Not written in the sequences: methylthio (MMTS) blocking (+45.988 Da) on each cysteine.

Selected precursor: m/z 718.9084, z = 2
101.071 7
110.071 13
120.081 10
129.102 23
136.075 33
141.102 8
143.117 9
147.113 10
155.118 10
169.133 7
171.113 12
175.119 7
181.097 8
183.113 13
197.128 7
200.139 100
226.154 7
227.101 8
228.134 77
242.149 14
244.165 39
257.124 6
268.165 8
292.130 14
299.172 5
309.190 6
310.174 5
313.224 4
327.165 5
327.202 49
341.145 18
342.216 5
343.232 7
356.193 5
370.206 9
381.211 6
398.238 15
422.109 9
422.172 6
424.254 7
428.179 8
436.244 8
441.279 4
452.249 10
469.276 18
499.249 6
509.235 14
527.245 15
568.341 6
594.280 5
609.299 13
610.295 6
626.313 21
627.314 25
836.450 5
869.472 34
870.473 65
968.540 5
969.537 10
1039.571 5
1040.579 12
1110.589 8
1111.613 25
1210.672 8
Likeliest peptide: NLVAAVPENSVVPK, probability 99%
Modified residues: none
Calculated mass: 1435.8035 Da
Intensity explained: 58%
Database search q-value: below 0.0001
Protein's organism: Diaphorina citri
Fragment ions: 129.102 = y1-H2O; 143.117 = VA-CO internal; 147.113 = y1; 169.133 = VP-CO internal; 171.113 = VA internal; 197.128 = VP internal; 200.139 = a2; 226.154 = y2-H2O; 227.101 = PE internal; 228.134 = b2; 242.149 = VAA internal; 244.165 = y2; 268.165 = AVP internal; 309.190 = b3-H2O; 310.174 = b3-NH3; 327.202 = b3; 341.145 = PEN internal; 343.232 = y3; 381.211 = b4-NH3; 398.238 = b4; 428.179 = PENS internal; 441.279 = a5; 452.249 = b5-NH3; 469.276 = b5; 527.245 = PENSV internal; 568.341 = b6; 626.313 = PENSVV internal; 869.472 = y8; 968.540 = y9; 1039.571 = y10

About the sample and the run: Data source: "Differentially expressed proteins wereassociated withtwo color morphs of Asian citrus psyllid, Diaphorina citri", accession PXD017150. The sample under study is from Diaphorina citri. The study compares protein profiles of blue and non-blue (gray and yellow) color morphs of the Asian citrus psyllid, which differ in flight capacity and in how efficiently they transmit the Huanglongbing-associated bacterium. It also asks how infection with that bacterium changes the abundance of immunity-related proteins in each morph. The sample was digested using trypsin. Acquisition was done on Q Exactive.